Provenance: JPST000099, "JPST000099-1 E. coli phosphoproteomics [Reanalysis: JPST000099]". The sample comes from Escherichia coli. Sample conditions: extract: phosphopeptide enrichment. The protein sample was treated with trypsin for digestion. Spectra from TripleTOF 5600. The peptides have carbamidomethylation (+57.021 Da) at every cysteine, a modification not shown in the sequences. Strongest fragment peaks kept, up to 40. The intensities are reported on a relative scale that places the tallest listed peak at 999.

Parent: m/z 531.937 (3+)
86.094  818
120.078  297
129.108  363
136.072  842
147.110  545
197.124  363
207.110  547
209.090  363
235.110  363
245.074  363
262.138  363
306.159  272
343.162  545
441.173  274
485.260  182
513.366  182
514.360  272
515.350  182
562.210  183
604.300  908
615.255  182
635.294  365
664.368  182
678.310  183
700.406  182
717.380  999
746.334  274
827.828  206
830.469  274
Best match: ITAYADELLNDLDK (prob. 90%)
PTMs: none
Chemical formula: C70H112N16O26
Calculated mass: 1592.7934 Da
Explained intensity: 41%
From protein: Leucine--tRNA ligase (leuS, Q8XBN8)
Protein positions: 195-208
Organism: Escherichia coli
Peak assignments:
mz,ion
86.09,L/I immonium
262.14,y(2)+
343.16,int. LND
604.30,y(5)+
635.29,b(6)+
717.38,y(6)+
746.33,b(7)-H2O+
830.47,y(7)+